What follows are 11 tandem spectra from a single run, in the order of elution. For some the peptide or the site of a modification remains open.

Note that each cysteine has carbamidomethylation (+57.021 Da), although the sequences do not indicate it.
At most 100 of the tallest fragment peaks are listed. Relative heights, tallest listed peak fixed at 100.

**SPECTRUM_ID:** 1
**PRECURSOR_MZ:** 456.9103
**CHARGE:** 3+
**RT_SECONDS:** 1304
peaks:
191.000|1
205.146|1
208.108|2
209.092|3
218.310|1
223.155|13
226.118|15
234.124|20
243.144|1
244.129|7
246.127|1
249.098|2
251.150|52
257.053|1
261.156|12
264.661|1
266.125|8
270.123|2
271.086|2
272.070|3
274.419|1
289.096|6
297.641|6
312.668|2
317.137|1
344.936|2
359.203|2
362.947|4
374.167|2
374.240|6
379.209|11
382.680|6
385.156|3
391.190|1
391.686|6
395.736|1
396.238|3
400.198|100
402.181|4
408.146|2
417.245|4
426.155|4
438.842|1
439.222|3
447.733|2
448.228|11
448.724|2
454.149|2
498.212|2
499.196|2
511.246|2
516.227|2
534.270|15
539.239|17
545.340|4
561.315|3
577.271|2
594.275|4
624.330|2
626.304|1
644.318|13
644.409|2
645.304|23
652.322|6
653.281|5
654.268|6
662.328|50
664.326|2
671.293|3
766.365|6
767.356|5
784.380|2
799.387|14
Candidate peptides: {"ARHNDMVKIER": "90%"}
Chemical formula: C56H97N21O17S
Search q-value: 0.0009
Peak identities: 297.641 b5²⁺; 594.275 b5; 545.340 y4; 417.245 y3; 644.409 y5; 264.661 y4-NH3²⁺

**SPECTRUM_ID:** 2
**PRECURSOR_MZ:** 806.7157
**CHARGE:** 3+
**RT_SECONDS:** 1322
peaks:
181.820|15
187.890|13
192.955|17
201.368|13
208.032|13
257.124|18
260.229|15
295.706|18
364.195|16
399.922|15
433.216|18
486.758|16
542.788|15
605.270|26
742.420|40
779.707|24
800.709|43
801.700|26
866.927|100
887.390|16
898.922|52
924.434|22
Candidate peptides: {"QQLHDPNSRPGASAM(ox)EIHGNSR": "60%", "other": "40%"}
Peak identities: 866.927 y17-CH4SO²⁺; 898.922 y17²⁺; 800.709 precursor-H2O³⁺; 605.270 b5-NH3; 433.216 y4; 257.124 b2

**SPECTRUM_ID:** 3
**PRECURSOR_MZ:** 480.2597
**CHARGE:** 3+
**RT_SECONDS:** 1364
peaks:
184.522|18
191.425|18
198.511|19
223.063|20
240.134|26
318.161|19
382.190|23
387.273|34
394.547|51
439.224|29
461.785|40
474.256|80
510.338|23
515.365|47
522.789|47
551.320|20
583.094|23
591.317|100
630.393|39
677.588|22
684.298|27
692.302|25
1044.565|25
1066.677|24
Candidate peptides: {"EKHGEEVDKLVR": "90%"}
Chemical formula: C61H103N19O21
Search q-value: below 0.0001
Peak identities: 591.317 y10²⁺; 474.256 precursor-H2O³⁺; 394.547 y10³⁺; 515.365 y4; 522.789 y9²⁺; 630.393 y5; 387.273 y3; 240.134 b2-H2O; 1044.565 y9; 692.302 b6-H2O

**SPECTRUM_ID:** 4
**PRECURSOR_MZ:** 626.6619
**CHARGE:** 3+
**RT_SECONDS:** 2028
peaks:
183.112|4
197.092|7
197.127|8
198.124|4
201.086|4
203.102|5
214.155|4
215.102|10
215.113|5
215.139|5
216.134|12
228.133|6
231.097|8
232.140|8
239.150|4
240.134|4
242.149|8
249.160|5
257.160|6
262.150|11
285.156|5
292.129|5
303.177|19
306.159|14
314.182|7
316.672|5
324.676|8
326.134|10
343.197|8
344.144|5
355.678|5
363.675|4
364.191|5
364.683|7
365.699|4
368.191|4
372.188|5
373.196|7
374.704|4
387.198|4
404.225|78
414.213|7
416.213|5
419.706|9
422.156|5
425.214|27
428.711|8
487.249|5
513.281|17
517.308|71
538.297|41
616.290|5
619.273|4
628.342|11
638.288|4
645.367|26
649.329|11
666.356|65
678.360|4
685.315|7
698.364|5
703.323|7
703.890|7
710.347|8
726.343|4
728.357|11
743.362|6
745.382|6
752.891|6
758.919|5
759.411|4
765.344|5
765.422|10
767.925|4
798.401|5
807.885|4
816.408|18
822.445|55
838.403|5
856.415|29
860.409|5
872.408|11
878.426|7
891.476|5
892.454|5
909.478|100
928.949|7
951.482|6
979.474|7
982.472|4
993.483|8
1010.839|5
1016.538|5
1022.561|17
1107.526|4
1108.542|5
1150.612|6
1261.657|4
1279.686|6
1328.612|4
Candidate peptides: {"(ac)-ATEQKQQLSGVQLYSR": "99%"}
Chemical formula: C80H132N24O28
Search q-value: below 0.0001
Peak identities: 909.478 y8; 666.356 y5; 822.445 y7; 538.297 y4; 856.415 b7; 425.214 y3; 1022.561 y9; 262.150 y2; 728.357 b6; 649.329 y5-NH3; 326.134 b3-H2O; 765.422 y6; 215.102 b2; 419.706 b7-H2O²⁺; 428.711 b7²⁺; 242.149 int. QL; 324.676 y5-H2O²⁺; 710.347 b6-H2O; 231.097 int. TE; 197.092 b2-H2O; 364.683 b6²⁺; 703.890 y12²⁺; 1150.612 y10; 228.133 int. VQ; 951.482 b8-H2O; 257.160 int. QK; 758.919 y13-H2O²⁺; 372.188 int. SGVQ; 285.156 int. GVQ; 355.678 b6-H2O²⁺; 838.403 b7-H2O; 892.454 y8-NH3; 344.144 b3; 203.102 int. TE-CO; 759.411 y13-NH3²⁺; 1261.657 y11-NH3; 767.925 y13²⁺; 374.704 y6-NH3²⁺; 214.155 int. QL-CO
Probable co-eluting peptide: SKAEAESLYQSKYEELQITAGR (4+), giving 216.134 b2; 232.140 y2; 303.177 y3; 404.225 y4; 416.213 b4; 487.249 b5; 517.308 y5; 616.290 b6; 645.367 y6; 703.323 b7; 816.408 b8; 979.474 b9; 1016.538 y9; 1107.526 b10

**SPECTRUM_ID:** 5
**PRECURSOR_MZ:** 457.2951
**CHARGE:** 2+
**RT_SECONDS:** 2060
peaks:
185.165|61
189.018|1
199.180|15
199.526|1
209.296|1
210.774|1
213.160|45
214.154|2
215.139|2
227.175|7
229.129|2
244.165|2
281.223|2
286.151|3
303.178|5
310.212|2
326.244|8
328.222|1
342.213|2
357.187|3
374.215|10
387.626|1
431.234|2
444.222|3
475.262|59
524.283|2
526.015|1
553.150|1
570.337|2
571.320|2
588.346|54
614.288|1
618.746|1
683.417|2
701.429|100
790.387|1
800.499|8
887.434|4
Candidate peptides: {"LVLAVKDR": "85%", "other": "15%"}
Chemical formula: C41H76N12O11
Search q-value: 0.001
Peak identities: 701.429 y6; 185.165 a2; 588.346 y5; 213.160 b2; 326.244 b3; 800.499 y7; 342.213 y6-H2O²⁺; 570.337 y5-H2O; 683.417 y6-H2O; 571.320 y5-NH3

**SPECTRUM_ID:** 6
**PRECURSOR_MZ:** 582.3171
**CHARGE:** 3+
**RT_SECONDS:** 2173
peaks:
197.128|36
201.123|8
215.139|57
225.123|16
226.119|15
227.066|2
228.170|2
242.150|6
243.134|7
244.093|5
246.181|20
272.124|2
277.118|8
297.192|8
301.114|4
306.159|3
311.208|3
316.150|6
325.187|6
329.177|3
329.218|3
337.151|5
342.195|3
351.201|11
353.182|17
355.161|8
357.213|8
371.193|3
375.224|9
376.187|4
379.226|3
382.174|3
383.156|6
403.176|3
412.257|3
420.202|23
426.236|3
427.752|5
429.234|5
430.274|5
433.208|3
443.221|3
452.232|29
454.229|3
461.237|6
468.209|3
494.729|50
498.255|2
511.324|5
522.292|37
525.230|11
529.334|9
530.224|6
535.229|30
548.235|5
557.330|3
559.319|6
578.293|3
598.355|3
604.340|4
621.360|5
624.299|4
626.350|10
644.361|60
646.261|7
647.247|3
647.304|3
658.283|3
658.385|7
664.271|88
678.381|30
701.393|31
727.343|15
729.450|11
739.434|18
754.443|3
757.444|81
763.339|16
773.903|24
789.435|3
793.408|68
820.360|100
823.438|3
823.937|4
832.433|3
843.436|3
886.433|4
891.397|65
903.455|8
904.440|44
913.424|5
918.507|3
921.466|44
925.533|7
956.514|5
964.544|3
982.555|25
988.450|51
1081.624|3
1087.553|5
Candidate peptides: {"VVSSRPTASAMVEALAR": "90%"}
Chemical formula: C73H129N23O24S
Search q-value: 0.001
Peak identities: 773.903 y15²⁺; 658.385 y6; 559.319 y5; 956.514 b10; 430.274 y4; 1087.553 b11; 823.937 y16²⁺ iso1; 789.435 y7; 823.438 y16²⁺; 843.436 y8-NH3
Probable co-eluting peptide: KSITVDIPAGVEDNMR (3+), giving 306.159 y2; 329.218 b3; 420.202 y3; 529.334 b5; 535.229 y4; 644.361 b6; 664.271 y5; 757.444 b7; 763.339 y6; 820.360 y7; 891.397 y8; 925.533 b9; 982.555 b10; 988.450 y9; 1081.624 b11

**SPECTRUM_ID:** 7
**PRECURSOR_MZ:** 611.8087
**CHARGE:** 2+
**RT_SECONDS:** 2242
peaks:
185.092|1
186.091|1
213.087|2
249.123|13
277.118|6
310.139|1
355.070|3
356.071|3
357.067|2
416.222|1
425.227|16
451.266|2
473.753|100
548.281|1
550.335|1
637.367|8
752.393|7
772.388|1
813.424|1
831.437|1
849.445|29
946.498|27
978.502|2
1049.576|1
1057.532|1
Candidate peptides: {"FEPPDSVYLR": "99%"}
Chemical formula: C57H83N13O17
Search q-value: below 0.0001
Peak identities: 473.753 y8²⁺; 849.445 y7; 946.498 y8; 425.227 y7²⁺; 249.123 a2; 637.367 y5; 752.393 y6; 277.118 b2; 451.266 y3; 213.087 int. PD; 831.437 y7-H2O; 310.139 int. PPD; 550.335 y4; 1057.532 y9-H2O; 185.092 int. PD-CO; 416.222 y7-H2O²⁺

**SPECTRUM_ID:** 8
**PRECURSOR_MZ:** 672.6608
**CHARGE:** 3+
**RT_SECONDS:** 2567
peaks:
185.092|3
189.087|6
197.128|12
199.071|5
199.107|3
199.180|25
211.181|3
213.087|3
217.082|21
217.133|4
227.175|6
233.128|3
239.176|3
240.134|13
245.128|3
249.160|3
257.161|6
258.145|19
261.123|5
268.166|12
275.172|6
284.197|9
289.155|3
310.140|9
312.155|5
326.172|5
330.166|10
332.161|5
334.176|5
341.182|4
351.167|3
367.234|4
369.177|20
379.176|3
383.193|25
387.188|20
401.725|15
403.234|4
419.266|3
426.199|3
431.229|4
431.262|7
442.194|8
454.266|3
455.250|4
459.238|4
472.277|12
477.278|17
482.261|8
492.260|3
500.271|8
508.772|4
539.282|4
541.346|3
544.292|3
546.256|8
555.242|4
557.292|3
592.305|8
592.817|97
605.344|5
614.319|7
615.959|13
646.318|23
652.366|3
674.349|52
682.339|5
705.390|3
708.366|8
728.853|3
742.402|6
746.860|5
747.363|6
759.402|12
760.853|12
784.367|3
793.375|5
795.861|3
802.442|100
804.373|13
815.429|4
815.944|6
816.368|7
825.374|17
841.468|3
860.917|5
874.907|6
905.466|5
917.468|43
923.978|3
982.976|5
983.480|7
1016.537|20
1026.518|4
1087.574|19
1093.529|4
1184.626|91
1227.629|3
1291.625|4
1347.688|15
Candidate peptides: {"GLPVEGGDPTGMYHLIM(ox)GR": "90%"}
Chemical formula: C87H138N24O27S2
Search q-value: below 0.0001
Peak identities: 646.318 y11²⁺; 825.374 y15²⁺; 615.959 y17³⁺; 268.166 b3; 760.853 y14²⁺; 592.305 b7-H2O; 614.319 y11-CH4SO²⁺; 816.368 y15-H2O²⁺; 742.402 y6; 874.907 y16²⁺; 905.466 y7; 793.375 y15-CH4SO²⁺; 605.344 y5; 367.234 b4; 1291.625 y11; 1093.529 y9; 728.853 y14-CH4SO²⁺; 492.260 y4; 379.176 y3; 841.468 y7-CH4SO; 541.346 y5-CH4SO; 1227.629 y11-CH4SO
Probable co-eluting peptide: GISELGIYPAVDPLDSKSR (3+), giving 258.145 b3; 387.188 b4; 477.278 y4; 500.271 b5; 557.292 b6; 705.390 y6; 802.442 y7; 917.468 y8; 1016.537 y9; 1087.574 y10; 1184.626 y11; 1347.688 y12

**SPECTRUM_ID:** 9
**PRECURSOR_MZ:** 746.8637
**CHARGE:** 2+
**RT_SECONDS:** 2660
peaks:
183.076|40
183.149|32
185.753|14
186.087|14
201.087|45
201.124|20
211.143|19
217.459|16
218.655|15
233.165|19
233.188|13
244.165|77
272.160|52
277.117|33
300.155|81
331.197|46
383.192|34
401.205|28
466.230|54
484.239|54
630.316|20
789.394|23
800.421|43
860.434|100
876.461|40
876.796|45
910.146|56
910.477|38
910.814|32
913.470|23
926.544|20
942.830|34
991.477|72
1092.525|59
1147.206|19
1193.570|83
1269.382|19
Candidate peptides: {"(ac)-SAVTTMAESELSPK": "99%"}
Chemical formula: C62H105N15O25S
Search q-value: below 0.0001
Peak identities: 860.434 y8; 1193.570 y11; 300.155 b3; 244.165 y2; 991.477 y9; 1092.525 y10; 484.239 b5-H2O; 272.160 a3; 331.197 y3; 201.087 b2; 183.076 b2-H2O; 383.192 b4-H2O; 401.205 b4; 789.394 y7; 201.124 int. VT

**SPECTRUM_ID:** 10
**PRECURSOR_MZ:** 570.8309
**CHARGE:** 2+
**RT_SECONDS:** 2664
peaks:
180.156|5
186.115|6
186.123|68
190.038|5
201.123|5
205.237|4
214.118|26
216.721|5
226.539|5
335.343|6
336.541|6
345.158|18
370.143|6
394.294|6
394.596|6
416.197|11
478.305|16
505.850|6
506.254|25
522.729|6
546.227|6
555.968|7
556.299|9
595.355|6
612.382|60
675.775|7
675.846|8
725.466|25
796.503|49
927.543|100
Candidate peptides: {"NVMAIPNILR": "90%"}
Chemical formula: C50H89N15O13S
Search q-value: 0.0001
Peak identities: 927.543 y8; 186.123 a2; 612.382 y5; 796.503 y7; 214.118 b2; 725.466 y6; 345.158 b3; 416.197 b4; 595.355 y5-NH3

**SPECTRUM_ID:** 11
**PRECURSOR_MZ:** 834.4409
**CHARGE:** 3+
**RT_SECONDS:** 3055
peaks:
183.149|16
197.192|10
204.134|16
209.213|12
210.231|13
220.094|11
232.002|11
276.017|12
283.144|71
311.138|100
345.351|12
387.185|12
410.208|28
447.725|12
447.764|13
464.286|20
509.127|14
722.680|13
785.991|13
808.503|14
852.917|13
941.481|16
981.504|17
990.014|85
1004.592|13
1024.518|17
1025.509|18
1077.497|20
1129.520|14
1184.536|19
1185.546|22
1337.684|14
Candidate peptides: {"YFVLPGEQIENHATPIIDFLGK": "90%"}
Chemical formula: C118H177N27O33
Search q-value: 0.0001
Peak identities: 311.138 b2; 990.014 y18²⁺; 283.144 a2; 410.208 b3; 464.286 y4; 981.504 y18-NH3²⁺; 941.481 y17²⁺; 204.134 y2

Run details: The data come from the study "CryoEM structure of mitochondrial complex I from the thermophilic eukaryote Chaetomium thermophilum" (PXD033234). Species sampled: Thermochaetoides thermophila. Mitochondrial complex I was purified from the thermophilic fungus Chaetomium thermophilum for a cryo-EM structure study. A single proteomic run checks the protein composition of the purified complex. The peptides result from digestion with trypsin. Acquisition details: instrument Orbitrap Fusion Lumos, fragmentation HCD.